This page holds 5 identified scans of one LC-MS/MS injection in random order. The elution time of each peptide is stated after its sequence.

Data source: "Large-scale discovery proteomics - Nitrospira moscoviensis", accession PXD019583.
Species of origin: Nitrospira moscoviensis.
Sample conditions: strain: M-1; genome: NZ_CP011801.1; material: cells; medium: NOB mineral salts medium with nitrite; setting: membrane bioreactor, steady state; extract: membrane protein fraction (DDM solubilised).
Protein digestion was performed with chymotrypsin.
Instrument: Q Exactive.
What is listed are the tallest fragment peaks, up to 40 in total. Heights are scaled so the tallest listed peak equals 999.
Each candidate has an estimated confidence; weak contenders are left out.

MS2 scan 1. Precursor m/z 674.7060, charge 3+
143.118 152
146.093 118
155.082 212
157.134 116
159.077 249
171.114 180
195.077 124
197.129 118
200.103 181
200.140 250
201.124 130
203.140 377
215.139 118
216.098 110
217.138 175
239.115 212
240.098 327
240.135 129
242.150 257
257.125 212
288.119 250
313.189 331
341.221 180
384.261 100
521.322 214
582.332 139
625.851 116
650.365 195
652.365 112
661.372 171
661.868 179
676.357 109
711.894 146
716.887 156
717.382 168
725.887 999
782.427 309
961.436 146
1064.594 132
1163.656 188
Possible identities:
1. AKAIHEKSQAVSAEIQQAL | secure, 99%
Ion assignments: 203.140 y2, 200.140 b2, 384.261 b4, 521.322 b5, 650.365 b6, 1064.594 b10, 1163.656 b11, 582.332 b11²⁺, 625.851 b12²⁺, 661.372 b13²⁺, 725.887 b14²⁺, 782.427 b15²⁺, 313.189 y3-H2O, 652.365 b13-H2O²⁺, 716.887 b14-H2O²⁺, 717.382 b14-NH3²⁺, 143.118 internal AV-CO, 159.077 internal SA, 171.114 internal AV, 200.103 internal QA, 216.098 internal SQ, 242.150 internal IQ, 257.125 internal QQ, 288.119 internal SAE, 661.868 b13²⁺ isotope
RT: 19.8 min

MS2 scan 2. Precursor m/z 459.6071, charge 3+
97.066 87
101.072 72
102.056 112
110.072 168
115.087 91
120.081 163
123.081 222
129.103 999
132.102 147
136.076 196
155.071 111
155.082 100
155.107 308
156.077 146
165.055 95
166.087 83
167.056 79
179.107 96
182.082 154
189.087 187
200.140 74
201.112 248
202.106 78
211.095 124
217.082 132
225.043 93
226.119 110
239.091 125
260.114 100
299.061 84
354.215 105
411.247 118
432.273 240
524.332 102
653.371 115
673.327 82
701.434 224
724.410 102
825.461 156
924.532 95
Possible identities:
1. VPGAKVTAEIVRH | secure, 99%
Ion assignments: 156.077 y1, 411.247 y3, 524.332 y4, 653.371 y5, 724.410 y6, 825.461 y7, 924.532 y8, 102.056 imm E, 110.072 imm H
RT: 13.9 min

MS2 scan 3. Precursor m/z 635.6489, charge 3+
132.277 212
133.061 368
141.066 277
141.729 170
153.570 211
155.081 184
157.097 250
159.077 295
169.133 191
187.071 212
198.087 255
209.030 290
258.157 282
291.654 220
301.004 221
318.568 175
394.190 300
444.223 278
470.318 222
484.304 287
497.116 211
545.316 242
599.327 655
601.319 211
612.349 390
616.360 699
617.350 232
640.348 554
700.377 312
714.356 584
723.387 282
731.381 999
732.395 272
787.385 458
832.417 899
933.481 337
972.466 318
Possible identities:
1. ADTRPVM(+15.99)ANTTDAGRAKN | secure, 99%
Ion assignments: 133.061 y1, 545.316 y5, 616.360 y6, 731.381 y7, 832.417 y8, 933.481 y9, 187.071 b2, 444.223 b4, 640.348 b6, 787.385 b7, 394.190 b7²⁺, 972.466 b9, 599.327 y6-NH3, 714.356 y7-NH3, 723.387 b7-CH4SO, 159.077 a2, 612.349 a6, 258.157 internal TR
RT: 7.3 min

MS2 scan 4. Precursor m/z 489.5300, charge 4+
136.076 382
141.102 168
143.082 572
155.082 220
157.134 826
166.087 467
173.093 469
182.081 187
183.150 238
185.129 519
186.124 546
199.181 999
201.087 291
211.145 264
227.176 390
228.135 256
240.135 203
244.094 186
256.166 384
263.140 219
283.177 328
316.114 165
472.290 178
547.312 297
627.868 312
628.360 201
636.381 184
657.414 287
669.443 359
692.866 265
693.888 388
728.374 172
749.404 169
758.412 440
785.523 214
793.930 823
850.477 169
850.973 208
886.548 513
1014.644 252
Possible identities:
1. AALLAEDQEKTKQRVAAL | secure, 99%
Ion assignments: 886.548 y8, 1014.644 y9, 636.381 y11²⁺, 693.888 y12²⁺, 758.412 y13²⁺, 793.930 y14²⁺, 850.477 y15²⁺, 143.082 b2, 256.166 b3, 185.129 y2-H2O, 627.868 y11-NH3²⁺, 749.404 y13-H2O²⁺, 316.114 internal AED, 850.973 y15²⁺ isotope
RT: 18.6 min

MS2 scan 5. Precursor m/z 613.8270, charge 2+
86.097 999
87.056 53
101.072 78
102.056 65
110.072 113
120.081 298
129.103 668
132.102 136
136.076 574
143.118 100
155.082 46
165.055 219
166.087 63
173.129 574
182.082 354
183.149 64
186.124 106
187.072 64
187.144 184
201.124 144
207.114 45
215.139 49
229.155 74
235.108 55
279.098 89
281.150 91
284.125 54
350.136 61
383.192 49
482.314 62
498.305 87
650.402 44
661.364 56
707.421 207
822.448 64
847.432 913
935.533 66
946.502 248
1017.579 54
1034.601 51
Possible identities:
1. IRIDYADVVY | secure, 99%
Ion assignments: 182.082 y1, 281.150 y2, 498.305 b4, 661.364 b5, 847.432 b7, 946.502 b8, 187.072 internal AD, 207.114 internal YA-CO, 235.108 internal YA, 279.098 internal DY, 350.136 internal DYA, 86.097 imm L/I, 136.076 imm Y
RT: 29.1 min